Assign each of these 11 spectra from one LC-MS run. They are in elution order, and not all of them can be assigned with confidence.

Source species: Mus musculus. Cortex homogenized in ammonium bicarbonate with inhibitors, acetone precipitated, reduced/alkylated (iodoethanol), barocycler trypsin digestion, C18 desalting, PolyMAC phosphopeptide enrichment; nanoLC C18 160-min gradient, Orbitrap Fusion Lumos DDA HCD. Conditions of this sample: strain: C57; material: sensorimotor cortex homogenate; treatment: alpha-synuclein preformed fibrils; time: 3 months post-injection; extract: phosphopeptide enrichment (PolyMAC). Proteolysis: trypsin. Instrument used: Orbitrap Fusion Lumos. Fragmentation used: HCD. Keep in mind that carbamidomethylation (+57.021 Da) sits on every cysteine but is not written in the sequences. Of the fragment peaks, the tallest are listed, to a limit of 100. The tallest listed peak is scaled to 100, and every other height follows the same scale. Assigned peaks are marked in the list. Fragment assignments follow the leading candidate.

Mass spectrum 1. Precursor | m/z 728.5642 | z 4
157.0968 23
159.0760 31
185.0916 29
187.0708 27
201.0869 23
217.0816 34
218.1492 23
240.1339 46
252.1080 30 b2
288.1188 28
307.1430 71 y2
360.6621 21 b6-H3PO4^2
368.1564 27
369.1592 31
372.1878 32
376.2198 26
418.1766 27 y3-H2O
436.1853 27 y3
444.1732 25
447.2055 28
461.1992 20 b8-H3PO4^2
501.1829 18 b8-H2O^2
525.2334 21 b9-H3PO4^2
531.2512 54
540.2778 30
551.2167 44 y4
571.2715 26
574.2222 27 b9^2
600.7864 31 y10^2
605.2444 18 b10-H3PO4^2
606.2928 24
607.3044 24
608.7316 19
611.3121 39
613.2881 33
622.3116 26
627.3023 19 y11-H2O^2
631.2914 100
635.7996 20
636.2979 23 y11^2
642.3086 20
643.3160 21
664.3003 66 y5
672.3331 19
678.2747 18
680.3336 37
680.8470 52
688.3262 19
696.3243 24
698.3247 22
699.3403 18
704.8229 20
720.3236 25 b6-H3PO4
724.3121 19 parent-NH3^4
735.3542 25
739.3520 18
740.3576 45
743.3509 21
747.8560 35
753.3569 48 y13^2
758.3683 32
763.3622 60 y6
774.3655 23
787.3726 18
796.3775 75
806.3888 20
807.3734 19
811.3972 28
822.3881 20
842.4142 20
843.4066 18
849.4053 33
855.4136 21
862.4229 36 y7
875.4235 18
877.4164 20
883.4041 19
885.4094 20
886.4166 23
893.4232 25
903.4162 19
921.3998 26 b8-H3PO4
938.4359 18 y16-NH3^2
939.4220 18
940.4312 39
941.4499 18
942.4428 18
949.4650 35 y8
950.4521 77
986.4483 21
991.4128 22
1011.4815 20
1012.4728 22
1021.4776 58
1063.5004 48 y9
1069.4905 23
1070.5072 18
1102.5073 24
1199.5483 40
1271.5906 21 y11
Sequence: NHRES[Phospho]NSNQCVYAAHNSVVIDECK, probability 90% or NHRESNS[Phospho]NQCVYAAHNSVVIDECK, probability 10%
Same sequence; the site is what is uncertain.
Precursor neutral mass: 2910.228 Da

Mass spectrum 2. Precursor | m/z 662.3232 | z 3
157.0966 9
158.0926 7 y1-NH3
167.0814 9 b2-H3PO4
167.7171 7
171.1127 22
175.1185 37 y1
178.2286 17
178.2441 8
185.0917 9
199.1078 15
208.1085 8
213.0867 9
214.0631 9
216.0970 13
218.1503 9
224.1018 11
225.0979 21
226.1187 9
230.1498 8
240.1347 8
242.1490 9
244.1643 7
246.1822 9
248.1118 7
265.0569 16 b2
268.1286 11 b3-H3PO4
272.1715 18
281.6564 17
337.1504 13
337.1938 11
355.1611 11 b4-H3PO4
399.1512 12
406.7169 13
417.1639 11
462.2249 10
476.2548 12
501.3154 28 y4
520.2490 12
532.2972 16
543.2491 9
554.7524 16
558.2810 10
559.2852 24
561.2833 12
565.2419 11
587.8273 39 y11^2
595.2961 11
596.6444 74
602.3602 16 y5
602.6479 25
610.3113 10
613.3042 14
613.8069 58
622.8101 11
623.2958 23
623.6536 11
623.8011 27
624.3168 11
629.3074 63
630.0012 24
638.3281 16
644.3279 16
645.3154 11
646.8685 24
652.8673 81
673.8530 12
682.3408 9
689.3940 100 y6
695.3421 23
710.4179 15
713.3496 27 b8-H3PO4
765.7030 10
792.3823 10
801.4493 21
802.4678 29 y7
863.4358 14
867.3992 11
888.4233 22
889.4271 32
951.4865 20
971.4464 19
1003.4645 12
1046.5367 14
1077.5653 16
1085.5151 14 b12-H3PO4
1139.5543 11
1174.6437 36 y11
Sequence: S[Phospho]PTSSVATPSSTISTPTKR, probability 65% or SPTS[Phospho]SVATPSSTISTPTKR, probability 10% or SPTSS[Phospho]VATPSSTISTPTKR, probability 10% or SPT[Phospho]SSVATPSSTISTPTKR, probability 5%
Same sequence; the site is what is uncertain.
Precursor neutral mass: 1983.948 Da

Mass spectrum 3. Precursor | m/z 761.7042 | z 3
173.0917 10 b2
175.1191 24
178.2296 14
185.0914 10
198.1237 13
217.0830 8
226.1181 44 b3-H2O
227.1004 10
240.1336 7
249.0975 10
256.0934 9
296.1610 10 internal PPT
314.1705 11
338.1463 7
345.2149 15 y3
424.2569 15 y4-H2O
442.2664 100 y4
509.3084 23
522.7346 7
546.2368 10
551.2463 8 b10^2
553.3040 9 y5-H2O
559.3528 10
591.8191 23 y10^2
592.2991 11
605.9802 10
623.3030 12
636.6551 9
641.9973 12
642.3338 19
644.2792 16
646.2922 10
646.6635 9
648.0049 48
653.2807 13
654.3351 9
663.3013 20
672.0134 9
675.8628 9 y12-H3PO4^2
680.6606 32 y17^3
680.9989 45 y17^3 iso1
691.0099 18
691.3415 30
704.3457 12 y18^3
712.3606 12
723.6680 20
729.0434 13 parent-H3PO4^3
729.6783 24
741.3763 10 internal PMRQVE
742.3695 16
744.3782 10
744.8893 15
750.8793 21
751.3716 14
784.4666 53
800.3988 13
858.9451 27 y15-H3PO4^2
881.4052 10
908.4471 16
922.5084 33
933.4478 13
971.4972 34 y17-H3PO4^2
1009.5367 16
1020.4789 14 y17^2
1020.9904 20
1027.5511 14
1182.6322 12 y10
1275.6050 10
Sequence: ATAPQTQHVS[Phospho]PMRQVEPPTK, probability 90%
Precursor neutral mass: 2282.091 Da

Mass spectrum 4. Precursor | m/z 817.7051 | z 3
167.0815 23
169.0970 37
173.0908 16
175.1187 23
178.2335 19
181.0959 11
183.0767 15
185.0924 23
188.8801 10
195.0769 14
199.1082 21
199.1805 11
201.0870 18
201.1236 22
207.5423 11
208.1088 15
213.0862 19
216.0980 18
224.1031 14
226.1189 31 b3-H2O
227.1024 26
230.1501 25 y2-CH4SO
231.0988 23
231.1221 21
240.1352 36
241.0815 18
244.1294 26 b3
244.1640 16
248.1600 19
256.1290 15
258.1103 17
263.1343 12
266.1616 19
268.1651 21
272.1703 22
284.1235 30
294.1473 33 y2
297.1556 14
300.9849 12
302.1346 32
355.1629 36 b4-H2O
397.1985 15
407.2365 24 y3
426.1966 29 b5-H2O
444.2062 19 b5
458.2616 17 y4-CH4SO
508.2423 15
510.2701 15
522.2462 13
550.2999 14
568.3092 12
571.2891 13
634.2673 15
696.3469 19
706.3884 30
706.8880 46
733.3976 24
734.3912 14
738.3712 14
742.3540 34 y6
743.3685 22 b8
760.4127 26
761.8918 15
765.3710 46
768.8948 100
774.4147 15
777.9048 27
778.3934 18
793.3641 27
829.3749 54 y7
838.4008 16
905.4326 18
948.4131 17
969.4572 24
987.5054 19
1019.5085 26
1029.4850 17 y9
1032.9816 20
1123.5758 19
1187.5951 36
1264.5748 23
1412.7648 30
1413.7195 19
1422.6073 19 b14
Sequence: AATEALGEKS[Phospho]PEGTTVSGYDIM[Oxidation]K, probability 60% or AATEALGEKSPEGT[Phospho]TVSGYDIM[Oxidation]K, probability 25% or other, probability 15%
Same sequence; the site is what is uncertain.
Precursor neutral mass: 2450.093 Da

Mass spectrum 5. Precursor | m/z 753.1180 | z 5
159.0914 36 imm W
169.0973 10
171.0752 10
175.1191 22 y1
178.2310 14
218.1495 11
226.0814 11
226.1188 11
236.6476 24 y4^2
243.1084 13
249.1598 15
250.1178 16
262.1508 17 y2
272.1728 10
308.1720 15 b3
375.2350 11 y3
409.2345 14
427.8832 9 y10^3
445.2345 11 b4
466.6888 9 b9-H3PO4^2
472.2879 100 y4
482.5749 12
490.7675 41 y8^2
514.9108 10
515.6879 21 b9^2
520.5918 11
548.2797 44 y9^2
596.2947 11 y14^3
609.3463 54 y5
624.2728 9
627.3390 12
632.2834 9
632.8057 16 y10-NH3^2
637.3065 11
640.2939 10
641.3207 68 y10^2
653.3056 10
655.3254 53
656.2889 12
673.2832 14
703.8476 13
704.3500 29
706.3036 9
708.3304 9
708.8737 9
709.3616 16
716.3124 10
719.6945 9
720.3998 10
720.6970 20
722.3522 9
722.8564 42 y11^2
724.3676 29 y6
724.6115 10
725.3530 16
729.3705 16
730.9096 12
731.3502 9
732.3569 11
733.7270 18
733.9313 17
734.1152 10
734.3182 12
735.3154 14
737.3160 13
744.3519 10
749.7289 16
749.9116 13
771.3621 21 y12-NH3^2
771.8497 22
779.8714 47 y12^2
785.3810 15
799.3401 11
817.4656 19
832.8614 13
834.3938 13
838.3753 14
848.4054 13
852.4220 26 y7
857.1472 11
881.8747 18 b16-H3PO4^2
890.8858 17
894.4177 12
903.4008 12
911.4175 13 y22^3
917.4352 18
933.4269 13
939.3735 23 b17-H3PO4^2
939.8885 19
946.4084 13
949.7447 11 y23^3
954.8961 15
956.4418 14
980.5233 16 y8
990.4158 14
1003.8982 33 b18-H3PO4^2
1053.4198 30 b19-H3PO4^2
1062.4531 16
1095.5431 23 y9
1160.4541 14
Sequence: IGHHS[Phospho]TSDDS[Phospho]SAYRSVDEVNYWDKQDHPISR, probability 10% or IGHHS[Phospho]TSDDSSAYRS[Phospho]VDEVNYWDKQDHPISR, probability 10% or IGHHSTS[Phospho]DDS[Phospho]SAYRSVDEVNYWDKQDHPISR, probability 10% or IGHHSTS[Phospho]DDSSAYRS[Phospho]VDEVNYWDKQDHPISR, probability 10% or other, probability 60%
Same sequence; the site is what is uncertain.
Precursor neutral mass: 3760.554 Da

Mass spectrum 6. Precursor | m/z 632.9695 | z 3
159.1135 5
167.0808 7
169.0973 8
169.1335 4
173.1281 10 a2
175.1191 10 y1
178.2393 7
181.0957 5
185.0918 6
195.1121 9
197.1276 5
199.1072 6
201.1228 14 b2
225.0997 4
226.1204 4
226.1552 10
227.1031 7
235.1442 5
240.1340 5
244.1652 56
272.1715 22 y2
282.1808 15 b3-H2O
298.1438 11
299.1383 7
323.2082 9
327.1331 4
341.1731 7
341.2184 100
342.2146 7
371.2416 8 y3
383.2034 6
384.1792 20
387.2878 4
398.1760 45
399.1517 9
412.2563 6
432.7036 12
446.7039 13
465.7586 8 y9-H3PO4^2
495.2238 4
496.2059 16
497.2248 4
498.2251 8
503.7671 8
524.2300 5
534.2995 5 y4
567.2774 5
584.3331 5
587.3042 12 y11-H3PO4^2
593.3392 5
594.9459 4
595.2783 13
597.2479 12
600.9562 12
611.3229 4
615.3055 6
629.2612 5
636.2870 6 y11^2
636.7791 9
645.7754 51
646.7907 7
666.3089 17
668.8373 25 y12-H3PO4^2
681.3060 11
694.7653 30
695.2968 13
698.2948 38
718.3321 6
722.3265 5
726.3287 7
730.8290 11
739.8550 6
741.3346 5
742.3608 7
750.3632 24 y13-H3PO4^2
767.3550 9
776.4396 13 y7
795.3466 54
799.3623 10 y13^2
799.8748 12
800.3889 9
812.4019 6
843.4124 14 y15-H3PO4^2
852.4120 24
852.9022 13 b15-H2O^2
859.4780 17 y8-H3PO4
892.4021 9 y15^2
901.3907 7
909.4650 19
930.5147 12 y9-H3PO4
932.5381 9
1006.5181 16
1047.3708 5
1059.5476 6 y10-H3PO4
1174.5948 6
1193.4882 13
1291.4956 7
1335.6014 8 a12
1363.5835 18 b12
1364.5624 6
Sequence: ISVYYNEAT[Phospho]GGKYVPR, probability 99%
Precursor neutral mass: 1895.887 Da

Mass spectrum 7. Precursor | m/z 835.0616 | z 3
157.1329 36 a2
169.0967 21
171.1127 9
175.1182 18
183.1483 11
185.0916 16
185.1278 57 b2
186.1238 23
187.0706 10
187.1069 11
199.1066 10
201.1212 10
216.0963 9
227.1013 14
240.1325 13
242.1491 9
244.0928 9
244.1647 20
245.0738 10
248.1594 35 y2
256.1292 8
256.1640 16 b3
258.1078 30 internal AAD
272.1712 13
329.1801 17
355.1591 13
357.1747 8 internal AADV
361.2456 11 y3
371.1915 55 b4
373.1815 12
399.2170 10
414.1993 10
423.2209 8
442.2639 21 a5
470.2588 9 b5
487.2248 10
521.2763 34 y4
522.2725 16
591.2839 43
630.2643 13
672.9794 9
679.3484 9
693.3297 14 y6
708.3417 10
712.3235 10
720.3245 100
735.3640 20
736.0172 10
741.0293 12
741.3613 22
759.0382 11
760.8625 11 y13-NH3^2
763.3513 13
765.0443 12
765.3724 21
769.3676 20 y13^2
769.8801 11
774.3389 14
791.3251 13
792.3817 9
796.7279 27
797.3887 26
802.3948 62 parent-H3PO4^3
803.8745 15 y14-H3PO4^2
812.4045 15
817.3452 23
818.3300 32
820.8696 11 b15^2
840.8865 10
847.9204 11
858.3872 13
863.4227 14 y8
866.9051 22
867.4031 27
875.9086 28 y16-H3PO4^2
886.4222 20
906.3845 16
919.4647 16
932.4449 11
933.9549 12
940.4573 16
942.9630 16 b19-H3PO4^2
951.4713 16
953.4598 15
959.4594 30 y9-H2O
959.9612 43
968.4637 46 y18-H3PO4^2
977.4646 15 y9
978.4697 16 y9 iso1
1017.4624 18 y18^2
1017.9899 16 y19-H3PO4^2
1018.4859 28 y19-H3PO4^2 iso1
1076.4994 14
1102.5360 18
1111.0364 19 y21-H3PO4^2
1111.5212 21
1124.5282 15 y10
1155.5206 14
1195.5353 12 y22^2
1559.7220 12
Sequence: LAADVGKGSS[Phospho]QREFNGLGDCLTK, probability 80% or LAADVGKGS[Phospho]SQREFNGLGDCLTK, probability 20%
Same sequence; the site is what is uncertain.
Precursor neutral mass: 2502.163 Da

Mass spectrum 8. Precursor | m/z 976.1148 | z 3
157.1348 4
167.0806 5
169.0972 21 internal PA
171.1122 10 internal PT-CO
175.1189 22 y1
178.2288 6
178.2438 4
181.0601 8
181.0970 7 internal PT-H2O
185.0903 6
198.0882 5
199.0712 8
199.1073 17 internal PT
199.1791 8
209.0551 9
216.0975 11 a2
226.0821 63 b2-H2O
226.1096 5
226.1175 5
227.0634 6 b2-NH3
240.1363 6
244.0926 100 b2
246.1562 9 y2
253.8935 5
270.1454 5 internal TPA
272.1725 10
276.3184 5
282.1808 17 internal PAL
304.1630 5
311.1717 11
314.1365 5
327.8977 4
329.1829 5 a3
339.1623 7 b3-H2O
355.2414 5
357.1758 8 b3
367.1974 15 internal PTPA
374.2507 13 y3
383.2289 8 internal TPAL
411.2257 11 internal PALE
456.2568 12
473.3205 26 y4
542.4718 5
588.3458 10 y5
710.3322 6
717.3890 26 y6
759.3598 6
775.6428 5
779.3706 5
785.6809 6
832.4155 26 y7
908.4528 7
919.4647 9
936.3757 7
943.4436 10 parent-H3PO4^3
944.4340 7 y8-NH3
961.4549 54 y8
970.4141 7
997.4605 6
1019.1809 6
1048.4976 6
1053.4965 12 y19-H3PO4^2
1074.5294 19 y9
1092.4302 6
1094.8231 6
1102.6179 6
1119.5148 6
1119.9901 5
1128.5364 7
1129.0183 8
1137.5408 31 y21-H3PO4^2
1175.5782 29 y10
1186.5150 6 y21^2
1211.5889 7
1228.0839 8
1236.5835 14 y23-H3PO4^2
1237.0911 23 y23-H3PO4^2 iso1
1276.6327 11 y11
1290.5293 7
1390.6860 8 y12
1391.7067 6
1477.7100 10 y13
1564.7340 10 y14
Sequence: ENIPTPALES[Phospho]TESSNTTIEDEDVKAR, probability 55% or ENIPTPALEST[Phospho]ESSNTTIEDEDVKAR, probability 25% or ENIPTPALESTES[Phospho]SNTTIEDEDVKAR, probability 10%
Same sequence; the site is what is uncertain.
Precursor neutral mass: 2925.323 Da

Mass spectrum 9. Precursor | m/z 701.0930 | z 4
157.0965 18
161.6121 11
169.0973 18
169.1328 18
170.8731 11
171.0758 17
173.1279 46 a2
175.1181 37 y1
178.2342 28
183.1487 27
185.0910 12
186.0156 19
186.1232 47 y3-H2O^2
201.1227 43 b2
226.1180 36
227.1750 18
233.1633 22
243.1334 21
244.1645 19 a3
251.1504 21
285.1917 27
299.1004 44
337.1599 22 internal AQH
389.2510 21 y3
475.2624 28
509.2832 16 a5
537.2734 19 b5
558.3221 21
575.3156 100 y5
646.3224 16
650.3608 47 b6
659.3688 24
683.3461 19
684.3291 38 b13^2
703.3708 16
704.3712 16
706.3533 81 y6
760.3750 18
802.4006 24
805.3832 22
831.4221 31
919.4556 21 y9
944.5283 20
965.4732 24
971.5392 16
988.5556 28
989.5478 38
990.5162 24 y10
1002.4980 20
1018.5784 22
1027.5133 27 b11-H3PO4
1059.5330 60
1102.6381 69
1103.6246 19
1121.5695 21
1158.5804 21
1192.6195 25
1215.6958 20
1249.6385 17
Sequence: SLAQHIPGPGS[Phospho]IEGMKGAAGGVMGELTR, probability 90%
Precursor neutral mass: 2800.343 Da

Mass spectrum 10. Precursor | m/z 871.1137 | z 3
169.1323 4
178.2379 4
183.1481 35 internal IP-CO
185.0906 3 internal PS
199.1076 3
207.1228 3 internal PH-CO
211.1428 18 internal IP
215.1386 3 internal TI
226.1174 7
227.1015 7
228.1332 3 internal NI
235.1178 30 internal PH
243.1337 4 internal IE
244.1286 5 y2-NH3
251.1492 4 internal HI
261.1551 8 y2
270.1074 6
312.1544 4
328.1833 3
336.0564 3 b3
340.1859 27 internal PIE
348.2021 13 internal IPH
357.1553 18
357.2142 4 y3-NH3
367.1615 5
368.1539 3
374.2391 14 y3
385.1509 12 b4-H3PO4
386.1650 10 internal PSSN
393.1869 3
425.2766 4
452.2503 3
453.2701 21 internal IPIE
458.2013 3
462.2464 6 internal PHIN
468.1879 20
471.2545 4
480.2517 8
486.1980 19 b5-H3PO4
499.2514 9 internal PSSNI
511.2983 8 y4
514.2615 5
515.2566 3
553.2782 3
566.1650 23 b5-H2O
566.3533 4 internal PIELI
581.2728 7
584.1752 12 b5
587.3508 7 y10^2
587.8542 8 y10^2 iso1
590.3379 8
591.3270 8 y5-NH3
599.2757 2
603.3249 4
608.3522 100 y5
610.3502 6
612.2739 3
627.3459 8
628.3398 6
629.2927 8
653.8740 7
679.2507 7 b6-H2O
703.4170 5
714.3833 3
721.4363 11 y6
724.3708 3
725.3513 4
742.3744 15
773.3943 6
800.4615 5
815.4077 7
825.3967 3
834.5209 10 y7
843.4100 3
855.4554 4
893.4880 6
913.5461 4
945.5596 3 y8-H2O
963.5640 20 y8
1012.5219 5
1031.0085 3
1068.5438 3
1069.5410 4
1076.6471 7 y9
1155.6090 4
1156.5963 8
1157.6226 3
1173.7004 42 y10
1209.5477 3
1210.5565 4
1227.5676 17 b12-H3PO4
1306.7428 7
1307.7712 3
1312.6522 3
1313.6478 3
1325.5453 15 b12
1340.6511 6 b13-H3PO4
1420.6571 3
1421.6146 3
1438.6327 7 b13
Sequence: [Gln->pyro-Glu]-QGS[Phospho]FTIDKPSSNIPIELIPHINK, probability 95%
Precursor neutral mass: 2610.319 Da

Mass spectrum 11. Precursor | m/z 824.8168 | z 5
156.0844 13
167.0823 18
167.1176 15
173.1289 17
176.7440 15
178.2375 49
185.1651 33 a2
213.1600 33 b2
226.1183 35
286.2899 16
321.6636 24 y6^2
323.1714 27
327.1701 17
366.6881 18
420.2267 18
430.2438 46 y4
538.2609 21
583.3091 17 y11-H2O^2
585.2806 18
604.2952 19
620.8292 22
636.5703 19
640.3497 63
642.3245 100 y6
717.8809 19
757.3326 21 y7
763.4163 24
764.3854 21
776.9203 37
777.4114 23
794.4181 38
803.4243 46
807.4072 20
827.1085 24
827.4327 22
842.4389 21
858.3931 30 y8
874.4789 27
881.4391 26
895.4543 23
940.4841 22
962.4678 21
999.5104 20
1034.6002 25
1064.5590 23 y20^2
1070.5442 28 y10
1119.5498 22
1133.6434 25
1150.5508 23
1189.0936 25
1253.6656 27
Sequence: VLT[Phospho]PTQVMNRPSSISWDGLDPGKLYTLVLTDPDAPSR, probability 20% or VLTPTQVMNRPSSISWDGLDPGKLY[Phospho]TLVLTDPDAPSR, probability 10% or VLTPT[Phospho]QVMNRPSSISWDGLDPGKLYTLVLTDPDAPSR, probability 5% or VLTPTQVMNRPSSIS[Phospho]WDGLDPGKLYTLVLTDPDAPSR, probability 5% or other, probability 60%
Same sequence; the site is what is uncertain.
Precursor neutral mass: 4119.048 Da